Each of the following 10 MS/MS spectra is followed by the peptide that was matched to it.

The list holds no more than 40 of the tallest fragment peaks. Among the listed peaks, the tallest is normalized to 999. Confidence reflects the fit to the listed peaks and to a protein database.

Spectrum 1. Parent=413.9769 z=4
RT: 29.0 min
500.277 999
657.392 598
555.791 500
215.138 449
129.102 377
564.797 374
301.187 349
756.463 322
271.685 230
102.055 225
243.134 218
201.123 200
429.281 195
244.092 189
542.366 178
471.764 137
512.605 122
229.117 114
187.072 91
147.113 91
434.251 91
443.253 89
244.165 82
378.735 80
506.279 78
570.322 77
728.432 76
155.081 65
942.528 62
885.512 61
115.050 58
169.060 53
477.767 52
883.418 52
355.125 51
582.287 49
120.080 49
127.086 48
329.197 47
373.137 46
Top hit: (+42.01)-SGPKLEGGEVDLKGPK [almost certain, 99%]
Matched peaks: y10++ 500.28 | y6 657.39 | y11-H2O++ 555.79 | internal LE-CO 215.14 | y1-H2O 129.10 | y11++ 564.80 | y3 301.19 | y7 756.46 | y5++ 271.69 | a1 102.06 | internal LE 243.13 | internal EV-CO 201.12 | y4 429.28 | internal EGG 244.09 | y5 542.37 | y9++ 471.76 | internal EV 229.12 | b2 187.07 | y1 147.11 | y8-H2O++ 434.25 | y8++ 443.25 | y2 244.17 | y7++ 378.74 | internal GP 155.08 | y9 942.53 | y8 885.51 | internal GG 115.05 | b2-H2O 169.06 | internal GP-CO 127.09 | y6++ 329.20 | internal EGGE 373.14

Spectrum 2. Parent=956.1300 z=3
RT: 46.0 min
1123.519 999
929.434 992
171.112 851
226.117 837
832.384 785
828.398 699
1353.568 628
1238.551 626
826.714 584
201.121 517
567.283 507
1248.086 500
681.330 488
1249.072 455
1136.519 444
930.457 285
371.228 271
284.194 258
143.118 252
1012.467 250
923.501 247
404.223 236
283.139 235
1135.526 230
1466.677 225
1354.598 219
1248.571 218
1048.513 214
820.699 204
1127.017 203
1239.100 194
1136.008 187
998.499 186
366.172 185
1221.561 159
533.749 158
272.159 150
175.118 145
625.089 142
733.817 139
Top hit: VALSPQGTAQGELFLDDGHTFNYQTR at M+1 [highly likely, 85%]
Matched peaks: y9 1123.52 | y7 929.43 | b2 171.11 | internal PQ 226.12 | y6 828.40 | y11 1353.57 | y10 1238.55 | internal LS 201.12 | y4 567.28 | y22++ 1248.09 | y5 681.33 | b4 371.23 | b3 284.19 | a2 143.12 | y17-NH3++ 1012.47 | y3 404.22 | internal PQG 283.14 | y20++ 1135.53 | y12 1466.68 | y8-H2O 1048.51 | y20-NH3++ 1127.02 | y22-H2O++ 1239.10 | y8++ 533.75 | internal ALS 272.16 | y1 175.12

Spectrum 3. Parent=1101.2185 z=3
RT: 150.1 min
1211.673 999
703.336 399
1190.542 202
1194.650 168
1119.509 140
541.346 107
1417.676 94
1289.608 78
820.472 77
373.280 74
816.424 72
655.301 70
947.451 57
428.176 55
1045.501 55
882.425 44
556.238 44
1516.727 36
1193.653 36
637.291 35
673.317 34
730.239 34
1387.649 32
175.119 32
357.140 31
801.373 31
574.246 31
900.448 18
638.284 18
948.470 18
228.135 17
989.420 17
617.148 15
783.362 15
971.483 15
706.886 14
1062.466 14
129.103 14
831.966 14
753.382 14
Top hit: (+42.01)-KGGC(+57.02)KIKEIRESTGAQVQVAGDMLPNSTER [highly likely, 90%]
Matched peaks: y6 703.34 | y11 1190.54 | y10 1119.51 | y13 1417.68 | y12 1289.61 | y7 816.42 | y8 947.45 | y20++ 1045.50 | y14 1516.73 | y1 175.12 | b2 228.14

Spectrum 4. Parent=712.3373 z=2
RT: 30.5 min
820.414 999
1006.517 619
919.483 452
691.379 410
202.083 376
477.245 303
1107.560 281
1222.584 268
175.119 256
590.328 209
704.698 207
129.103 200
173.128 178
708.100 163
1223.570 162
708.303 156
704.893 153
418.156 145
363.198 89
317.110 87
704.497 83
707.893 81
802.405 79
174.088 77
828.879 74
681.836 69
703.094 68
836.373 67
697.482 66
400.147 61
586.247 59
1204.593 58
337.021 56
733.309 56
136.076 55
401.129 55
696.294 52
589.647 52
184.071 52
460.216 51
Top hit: NSDTSVETLNSTR [almost certain, 99%]
Matched peaks: y7 820.41 | y9 1006.52 | y8 919.48 | y6 691.38 | b2 202.08 | y4 477.25 | y10 1107.56 | y11 1222.58 | y1 175.12 | y5 590.33 | b4 418.16 | y3 363.20 | b3 317.11 | y7-H2O 802.41 | a2 174.09 | b4-H2O 400.15 | b6-H2O 586.25 | y11-H2O 1204.59 | b7 733.31 | b4-NH3 401.13 | b2-H2O 184.07 | y4-NH3 460.22

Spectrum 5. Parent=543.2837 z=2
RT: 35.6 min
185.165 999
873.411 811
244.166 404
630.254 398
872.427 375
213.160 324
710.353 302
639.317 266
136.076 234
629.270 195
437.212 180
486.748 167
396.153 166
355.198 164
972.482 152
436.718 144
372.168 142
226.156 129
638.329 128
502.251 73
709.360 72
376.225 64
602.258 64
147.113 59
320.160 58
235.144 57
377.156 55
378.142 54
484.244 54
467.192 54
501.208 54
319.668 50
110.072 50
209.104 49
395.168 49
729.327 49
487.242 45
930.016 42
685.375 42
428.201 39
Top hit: IVYAHQ(+0.98)EPK [almost certain, 99%]
Matched peaks: a2 185.17 | y7 873.41 | y2 244.17 | b2 213.16 | y6 710.35 | y5 639.32 | immonium Y 136.08 | y7++ 437.21 | y8++ 486.75 | internal HQ(+0.98)E 396.15 | y3-H2O 355.20 | y8 972.48 | internal YAH 372.17 | y2-H2O 226.16 | y4 502.25 | b3 376.23 | y1 147.11 | y5++ 320.16 | internal HQ(+0.98)E-H2O 378.14 | y4-H2O 484.24 | internal AHQ(+0.98)E 467.19 | internal YAHQ(+0.98) 501.21 | immonium H 110.07 | internal AH 209.10 | y7-H2O++ 428.20

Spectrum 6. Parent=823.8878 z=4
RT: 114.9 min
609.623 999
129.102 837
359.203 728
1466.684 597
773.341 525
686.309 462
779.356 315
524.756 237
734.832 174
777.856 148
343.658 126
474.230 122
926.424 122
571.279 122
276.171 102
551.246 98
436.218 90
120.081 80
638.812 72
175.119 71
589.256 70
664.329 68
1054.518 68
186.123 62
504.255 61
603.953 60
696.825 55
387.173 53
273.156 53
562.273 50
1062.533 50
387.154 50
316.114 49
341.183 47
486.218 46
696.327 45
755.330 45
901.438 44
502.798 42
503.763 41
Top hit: (+43.01)-VIGMDVAASEFFRSGKYDLDFKSPDDPSR [highly likely, 90%]
Matched peaks: y16+++ 609.62 | y3 359.20 | y7 773.34 | y6 686.31 | y9++ 524.76 | y13++ 777.86 | y6++ 343.66 | y4 474.23 | internal FK 276.17 | internal SGKY 436.22 | immonium F 120.08 | y11++ 638.81 | y1 175.12 | y5 589.26 | internal GK 186.12 | y12++ iso1 696.83 | y7++ 387.17 | internal SGK 273.16 | y12++ 696.33 | y7-H2O 755.33 | y8 901.44

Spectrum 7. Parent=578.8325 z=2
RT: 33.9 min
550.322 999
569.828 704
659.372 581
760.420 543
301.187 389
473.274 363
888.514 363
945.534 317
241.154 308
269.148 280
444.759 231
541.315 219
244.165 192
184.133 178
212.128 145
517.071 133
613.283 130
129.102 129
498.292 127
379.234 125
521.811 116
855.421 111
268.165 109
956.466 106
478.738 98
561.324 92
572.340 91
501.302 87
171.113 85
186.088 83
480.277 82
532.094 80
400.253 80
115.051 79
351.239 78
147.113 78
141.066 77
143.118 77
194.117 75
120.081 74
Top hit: (+43.01)-PKKTSATVGPK [highly likely, 90%]
Matched peaks: precursor-H2O++ 569.83 | y7 659.37 | y8 760.42 | y3 301.19 | y9 888.51 | y9++ 444.76 | y2 244.17 | y1-H2O 129.10 | y6 572.34 | y5 501.30 | y4 400.25 | y1 147.11 | b1 141.07

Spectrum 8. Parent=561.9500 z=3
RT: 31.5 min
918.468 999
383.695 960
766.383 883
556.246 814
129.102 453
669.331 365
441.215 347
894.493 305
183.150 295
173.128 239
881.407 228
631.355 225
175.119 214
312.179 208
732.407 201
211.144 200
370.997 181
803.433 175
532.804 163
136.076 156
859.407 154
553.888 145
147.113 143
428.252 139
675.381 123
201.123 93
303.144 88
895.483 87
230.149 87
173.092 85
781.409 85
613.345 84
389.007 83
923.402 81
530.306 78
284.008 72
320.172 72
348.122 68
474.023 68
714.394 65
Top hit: YRPLTTADPIDEHR [highly likely, 90%]
Matched peaks: b8 918.47 | y6++ 383.70 | y6 766.38 | y4 556.25 | y5 669.33 | y3 441.22 | internal PL-CO 183.15 | y7 881.41 | b5 631.36 | y1 175.12 | y2 312.18 | b6 732.41 | internal PL 211.14 | b7 803.43 | immonium Y 136.08 | b2-NH3 303.14 | internal TA 173.09 | b5-H2O 613.35 | b4 530.31 | b2 320.17 | b6-H2O 714.39

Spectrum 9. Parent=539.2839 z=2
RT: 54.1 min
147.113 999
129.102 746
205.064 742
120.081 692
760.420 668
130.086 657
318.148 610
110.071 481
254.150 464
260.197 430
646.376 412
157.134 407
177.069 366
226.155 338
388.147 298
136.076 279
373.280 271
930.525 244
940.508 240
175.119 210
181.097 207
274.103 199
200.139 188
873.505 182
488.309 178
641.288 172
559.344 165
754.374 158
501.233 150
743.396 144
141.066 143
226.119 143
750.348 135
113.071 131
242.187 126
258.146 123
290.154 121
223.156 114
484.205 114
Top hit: M(+15.99)GLNSADLLK [almost certain, 99%]
Matched peaks: y1 147.11 | y1-H2O 129.10 | b2 205.06 | y7 760.42 | y1-NH3 130.09 | b3 318.15 | b3-CH4SO 254.15 | y2 260.20 | y6 646.38 | a2 177.07 | internal NSAD 388.15 | y3 373.28 | y9 930.53 | internal SAD 274.10 | y8 873.51 | y4 488.31 | b7-CH4SO 641.29 | y5 559.34 | b8-CH4SO 754.37 | y7-NH3 743.40 | b2-CH4SO 141.07 | y2-H2O 242.19 | a3 290.15

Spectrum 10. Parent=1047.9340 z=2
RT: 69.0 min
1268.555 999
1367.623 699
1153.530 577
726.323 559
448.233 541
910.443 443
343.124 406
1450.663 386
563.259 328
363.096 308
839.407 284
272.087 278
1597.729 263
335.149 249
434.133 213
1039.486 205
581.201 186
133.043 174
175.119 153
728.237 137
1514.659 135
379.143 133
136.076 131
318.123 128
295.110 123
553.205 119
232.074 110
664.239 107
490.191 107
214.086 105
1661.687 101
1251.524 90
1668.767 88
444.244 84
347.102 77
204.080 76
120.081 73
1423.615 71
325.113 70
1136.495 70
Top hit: SDC(+57.02)AFM(+15.99)VDNEAIYDIC(+57.02)R [almost certain, 99%]
Matched peaks: y10 1268.56 | y11 1367.62 | y9 1153.53 | y5 726.32 | y3 448.23 | y7 910.44 | y12-CH4SO 1450.66 | y4 563.26 | b3 363.10 | y6 839.41 | y13-CH4SO 1597.73 | y2 335.15 | b4 434.13 | y8 1039.49 | b5 581.20 | immonium C(cam) 133.04 | y1 175.12 | b6 728.24 | y12 1514.66 | internal C(+57.02)AF 379.14 | immonium Y 136.08 | y2-NH3 318.12 | internal FM(+15.99) 295.11 | a5 553.21 | internal C(+57.02)A 232.07 | b6-CH4SO 664.24 | y10-NH3 1251.52 | y14-CH4SO 1668.77 | internal DC(+57.02)A 347.10 | internal C(+57.02)A-CO 204.08 | immonium F 120.08 | y9-NH3 1136.50

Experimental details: Derived from Homo sapiens. Fragmented by HCD.